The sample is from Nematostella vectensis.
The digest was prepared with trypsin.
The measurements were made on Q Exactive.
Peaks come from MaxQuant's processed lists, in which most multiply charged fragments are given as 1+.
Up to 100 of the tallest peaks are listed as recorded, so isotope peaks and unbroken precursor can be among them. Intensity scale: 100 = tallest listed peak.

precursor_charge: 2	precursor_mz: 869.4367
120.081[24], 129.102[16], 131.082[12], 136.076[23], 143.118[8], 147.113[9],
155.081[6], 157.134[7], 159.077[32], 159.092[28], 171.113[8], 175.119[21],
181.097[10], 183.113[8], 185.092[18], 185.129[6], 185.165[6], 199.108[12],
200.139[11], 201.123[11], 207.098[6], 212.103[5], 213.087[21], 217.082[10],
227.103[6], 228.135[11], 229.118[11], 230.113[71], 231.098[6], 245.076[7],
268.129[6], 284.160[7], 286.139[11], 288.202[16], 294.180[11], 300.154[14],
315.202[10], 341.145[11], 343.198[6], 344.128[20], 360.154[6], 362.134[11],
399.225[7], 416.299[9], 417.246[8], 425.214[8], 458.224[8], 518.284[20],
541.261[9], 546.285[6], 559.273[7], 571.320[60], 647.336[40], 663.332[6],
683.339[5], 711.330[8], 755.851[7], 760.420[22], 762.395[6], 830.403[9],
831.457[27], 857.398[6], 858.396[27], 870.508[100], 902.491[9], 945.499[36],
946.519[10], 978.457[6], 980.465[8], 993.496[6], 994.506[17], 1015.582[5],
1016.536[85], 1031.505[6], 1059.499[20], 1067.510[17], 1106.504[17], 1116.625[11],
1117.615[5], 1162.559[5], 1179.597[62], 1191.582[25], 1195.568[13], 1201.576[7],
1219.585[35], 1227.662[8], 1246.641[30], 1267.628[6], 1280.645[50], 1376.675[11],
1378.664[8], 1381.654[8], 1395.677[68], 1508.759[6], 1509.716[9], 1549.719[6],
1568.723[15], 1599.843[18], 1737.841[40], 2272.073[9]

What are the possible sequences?
SAALDTYANAITEEIR, probability 0.99

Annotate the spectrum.
mz,ion
1016.54,y9
230.11,b3
1395.68,y12
1179.60,y10
1280.65,y11
647.34,y5
945.50,y8
159.08,b2
831.46,y7
136.08,imm Y
760.42,y6
213.09,internal TE-H2O
175.12,y1
288.20,y2
300.15,internal ALD
131.08,a2
229.12,internal LD
201.12,internal LD-CO
315.20,a4
217.08,internal DT
541.26,b6-H2O
417.25,y3
458.22,b5
559.27,b6
157.13,internal AL-CO
343.20,b4
1508.76,y13
185.13,internal AL
546.29,y4
231.10,internal TE
978.46,b10
212.10,b3-H2O